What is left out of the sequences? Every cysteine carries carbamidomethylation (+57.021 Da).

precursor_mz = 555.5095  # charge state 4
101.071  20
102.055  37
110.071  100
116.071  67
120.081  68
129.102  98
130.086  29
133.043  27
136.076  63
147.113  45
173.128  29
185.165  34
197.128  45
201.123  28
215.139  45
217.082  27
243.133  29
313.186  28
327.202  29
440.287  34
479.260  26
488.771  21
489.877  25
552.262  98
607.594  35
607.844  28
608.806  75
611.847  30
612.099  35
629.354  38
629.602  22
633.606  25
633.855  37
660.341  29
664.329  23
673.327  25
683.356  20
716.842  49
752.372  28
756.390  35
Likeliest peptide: QALQDCASELGSFEDQHRK, 0.90
Mods: only the fixed ones; Monoisotopic mass: 2218.0073 Da; Mass error: +0.7 ppm; Intensity explained: 47%; Bonds covered: 7 of 18; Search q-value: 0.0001; From protein: Nesprin-1 (SYNE1, Q8NF91); Protein positions: 2508-2526; Species: Homo sapiens; Observed mass: 2218.009 Da
Fragment ions: 101.071: a1 | 102.055: immonium E | 110.071: immonium H | 120.081: immonium F | 129.102: y1-H2O | 130.086: y1-NH3 | 133.043: immonium C(cam) | 147.113: y1 | 313.186: b3 | 552.262: y9(2+) | 608.806: y10(2+) | 664.329: y11-H2O(2+) | 673.327: y11(2+) | 683.356: y5 | 716.842: y12(2+)

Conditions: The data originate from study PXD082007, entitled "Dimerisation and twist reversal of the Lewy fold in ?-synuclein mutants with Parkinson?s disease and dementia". This one is from Homo sapiens. The peptides come from proteins digested with trypsin. Fragmented by HCD.